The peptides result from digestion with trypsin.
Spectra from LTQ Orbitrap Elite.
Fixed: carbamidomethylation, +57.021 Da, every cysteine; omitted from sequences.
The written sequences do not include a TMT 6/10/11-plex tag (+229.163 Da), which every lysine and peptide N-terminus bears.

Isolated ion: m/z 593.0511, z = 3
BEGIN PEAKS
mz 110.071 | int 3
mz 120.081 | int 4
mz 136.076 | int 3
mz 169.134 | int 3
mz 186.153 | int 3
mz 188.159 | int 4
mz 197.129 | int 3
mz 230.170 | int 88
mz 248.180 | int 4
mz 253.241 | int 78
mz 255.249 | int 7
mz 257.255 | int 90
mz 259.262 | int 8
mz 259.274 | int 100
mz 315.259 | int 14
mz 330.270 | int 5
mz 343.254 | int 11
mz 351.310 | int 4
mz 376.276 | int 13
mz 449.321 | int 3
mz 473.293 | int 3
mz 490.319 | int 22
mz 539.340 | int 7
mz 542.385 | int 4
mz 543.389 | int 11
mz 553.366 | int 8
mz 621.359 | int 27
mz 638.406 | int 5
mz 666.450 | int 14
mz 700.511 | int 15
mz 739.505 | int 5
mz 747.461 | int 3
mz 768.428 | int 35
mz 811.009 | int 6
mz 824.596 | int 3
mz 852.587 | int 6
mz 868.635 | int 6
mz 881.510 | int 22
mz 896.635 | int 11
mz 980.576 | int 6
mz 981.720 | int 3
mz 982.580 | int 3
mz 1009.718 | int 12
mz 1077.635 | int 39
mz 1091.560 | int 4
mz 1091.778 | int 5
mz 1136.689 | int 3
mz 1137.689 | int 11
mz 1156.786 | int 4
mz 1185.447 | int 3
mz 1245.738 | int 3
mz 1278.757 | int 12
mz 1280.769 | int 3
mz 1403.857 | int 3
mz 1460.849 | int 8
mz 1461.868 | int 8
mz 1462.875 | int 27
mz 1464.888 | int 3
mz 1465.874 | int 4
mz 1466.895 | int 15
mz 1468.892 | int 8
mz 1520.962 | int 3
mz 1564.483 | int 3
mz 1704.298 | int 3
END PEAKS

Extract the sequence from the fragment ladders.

The 3+ precursor ion, m/z 593.0511, has neutral mass 1776.131 Da.

Reading the y ions from the C-terminus, with water plus a proton (19.018) as the start:
y1 376.276: +357.258 = K(+229.16)
y2 490.319: +114.043 = N
y3 621.359: +131.040 = M
y4 768.428: +147.069 = F
y5 881.510: +113.082 = L/I
y6 980.576: +99.066 = V
y7 1077.635: +97.059 = P
The last y ion falls 699.50 short of MH+, which corresponds to perhaps K(+229.16) + L/I, after taking off the terminal +229.16 (order unknown)

We read the b series from the N-terminus, starting from a proton (1.007):
b1 343.254: +342.247 = L/I with the terminal +229.16
b2 700.511: +357.257 = K(+229.16)
b4 896.635: +196.124 = perhaps P + V (order unknown)
b5 1009.718: +113.083 = L/I
b6 1156.786: +147.068 = F
What remains between the final b ion and the whole peptide (MH+, less water)? 602.34 = residues not identified by this step

For the matched peptide, IKPVLFMNK, the calculated mass is 1776.130 Da. The mass differences alone cannot distinguish L from I.

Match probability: 99%
Marked peaks:
120.081 → Imm-F
230.170 → intact tag
315.259 → a1
343.254 → b1
376.276 → y1
473.293 → y2-NH3
490.319 → y2
621.359 → y3
700.511 → b2
768.428 → y4
868.635 → a4
881.510 → y5
896.635 → b4
980.576 → y6
981.720 → a5
1009.718 → b5
1077.635 → y7
1156.786 → b6